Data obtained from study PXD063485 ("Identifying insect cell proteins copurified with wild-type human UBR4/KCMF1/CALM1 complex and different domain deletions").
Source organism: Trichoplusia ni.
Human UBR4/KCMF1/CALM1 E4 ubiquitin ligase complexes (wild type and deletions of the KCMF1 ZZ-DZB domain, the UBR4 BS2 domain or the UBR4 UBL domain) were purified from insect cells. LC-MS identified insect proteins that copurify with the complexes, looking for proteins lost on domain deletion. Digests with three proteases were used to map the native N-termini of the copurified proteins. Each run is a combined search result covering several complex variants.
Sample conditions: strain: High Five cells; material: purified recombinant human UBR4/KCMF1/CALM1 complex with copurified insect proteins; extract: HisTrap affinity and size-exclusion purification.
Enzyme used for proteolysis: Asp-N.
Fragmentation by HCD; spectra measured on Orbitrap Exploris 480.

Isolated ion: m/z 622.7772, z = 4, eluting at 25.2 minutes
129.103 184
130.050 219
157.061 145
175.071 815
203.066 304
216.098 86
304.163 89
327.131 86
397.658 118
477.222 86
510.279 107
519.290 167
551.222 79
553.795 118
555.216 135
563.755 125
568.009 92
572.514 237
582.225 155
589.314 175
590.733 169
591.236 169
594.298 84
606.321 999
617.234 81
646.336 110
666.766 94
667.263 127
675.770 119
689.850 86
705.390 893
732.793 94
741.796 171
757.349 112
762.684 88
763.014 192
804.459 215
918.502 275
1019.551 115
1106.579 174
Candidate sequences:
  DSPNDSHNENSNASTNVVSSKRE (prob. 99%)
Modifications: none
Molecular formula: C96H154N34O44
Error: -2.5 ppm
Share of listed intensity explained: 68%
Protein match: PHD finger protein 14 isoform X1 (LOC113500783, A0A7E5WAL0)
Organism: Trichoplusia ni
Peaks accounted for: 304.163 = y2, 519.290 = y4, 606.321 = y5, 705.390 = y6, 804.459 = y7, 918.502 = y8, 1019.551 = y9, 510.279 = y9++, 1106.579 = y10, 553.795 = y10++, 589.314 = y11++, 646.336 = y12++, 689.850 = y13++, 762.684 = y21+++, 203.066 = b2, 130.050 = y1-H2O, 175.071 = a2, 216.098 = internal TN, 327.131 = internal PND, 551.222 = internal PNDSH, 763.014 = y21+++ iso1